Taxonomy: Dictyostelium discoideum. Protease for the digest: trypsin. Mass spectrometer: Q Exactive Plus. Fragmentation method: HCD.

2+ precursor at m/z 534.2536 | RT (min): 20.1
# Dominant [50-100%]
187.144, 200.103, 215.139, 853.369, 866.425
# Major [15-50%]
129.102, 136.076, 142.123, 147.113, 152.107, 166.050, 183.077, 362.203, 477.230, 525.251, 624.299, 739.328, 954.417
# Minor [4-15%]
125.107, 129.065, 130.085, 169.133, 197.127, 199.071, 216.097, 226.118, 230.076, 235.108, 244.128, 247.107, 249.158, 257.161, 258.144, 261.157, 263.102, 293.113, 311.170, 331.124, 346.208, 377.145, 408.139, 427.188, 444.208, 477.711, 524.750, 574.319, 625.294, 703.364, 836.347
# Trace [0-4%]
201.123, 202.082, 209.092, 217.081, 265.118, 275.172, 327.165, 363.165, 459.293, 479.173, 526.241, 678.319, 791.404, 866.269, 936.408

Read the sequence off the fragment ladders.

Precursor: m/z 534.2536; charge: 2+; neutral mass: 1066.493 Da.

Series: y; read from: C-terminus; start: water plus a proton (19.018):
y1 147.113: +128.095 = K
y2 261.157: +114.044 = N
y3 362.203: +101.046 = T
y4 477.230: +115.027 = D
y5 624.299: +147.069 = F
y6 739.328: +115.029 = D
y7 853.369: +114.041 = N
y8 954.417: +101.048 = T
Beyond the last y ion, up to the whole peptide (MH+): 113.08 = L/I

Stepping through the b ions from the N-terminus, beginning from a proton (1.007):
b2 215.139: +214.132 = tentatively L/I + T, order unknown
b4 444.208: +229.069 = tentatively D + N, order unknown

Calculated mass 1066.493 Da; matched peptide LTNDFDTNK. The ladders do not distinguish L from I.

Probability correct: 99%
Marked peaks: 147.113 = y1; 261.157 = y2; 362.203 = y3; 477.230 = y4; 624.299 = y5; 739.328 = y6; 853.369 = y7; 427.188 = y7++; 954.417 = y8; 477.711 = y8++; 215.139 = b2; 444.208 = b4; 129.102 = y1-H2O; 130.085 = y1-NH3; 244.128 = y2-NH3; 836.347 = y7-NH3; 936.408 = y8-H2O; 197.127 = b2-H2O; 311.170 = b3-H2O; 187.144 = a2; 525.251 = precursor-H2O++; 199.071 = DT-H2O internal; 202.082 = ND-CO internal; 216.097 = TN internal; 217.081 = DT internal; 230.076 = ND internal; 235.108 = DF-CO internal; 263.102 = DF internal; 331.124 = TND internal; 377.145 = NDF internal